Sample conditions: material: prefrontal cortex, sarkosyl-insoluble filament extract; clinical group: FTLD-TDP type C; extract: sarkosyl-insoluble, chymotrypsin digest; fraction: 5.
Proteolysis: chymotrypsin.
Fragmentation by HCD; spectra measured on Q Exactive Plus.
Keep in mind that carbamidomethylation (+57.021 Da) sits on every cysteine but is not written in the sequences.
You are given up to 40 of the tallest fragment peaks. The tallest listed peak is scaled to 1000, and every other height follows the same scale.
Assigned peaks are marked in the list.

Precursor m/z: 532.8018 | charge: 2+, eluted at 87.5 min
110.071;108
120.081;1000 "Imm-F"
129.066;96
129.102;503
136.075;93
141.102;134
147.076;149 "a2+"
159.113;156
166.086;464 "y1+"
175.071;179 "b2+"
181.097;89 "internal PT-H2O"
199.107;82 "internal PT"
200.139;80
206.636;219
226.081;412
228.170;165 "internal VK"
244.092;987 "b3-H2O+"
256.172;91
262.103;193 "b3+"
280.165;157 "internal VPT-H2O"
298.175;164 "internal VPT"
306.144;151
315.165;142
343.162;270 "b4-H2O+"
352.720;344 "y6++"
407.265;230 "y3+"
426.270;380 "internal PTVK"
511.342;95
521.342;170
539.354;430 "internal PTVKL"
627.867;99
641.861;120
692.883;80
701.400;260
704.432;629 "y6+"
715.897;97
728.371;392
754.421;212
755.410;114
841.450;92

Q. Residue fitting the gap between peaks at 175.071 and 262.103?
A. Observed 87.032, residue mass 87.032, matched to serine (S).

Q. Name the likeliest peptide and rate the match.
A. SSSVPTVKLF (confidence 99%)

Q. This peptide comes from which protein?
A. Methylmalonate-semialdehyde/malonate-semialdehyde dehydrogenase [acylating], mitochondrial (ALDH6A1, Q02252), residues 34 to 43.

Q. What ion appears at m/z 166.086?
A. Ion: y1+. m/z: 166.086. Corresponds to the last residue (F), charge 1+.

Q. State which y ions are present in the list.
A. y1, y3 and y6.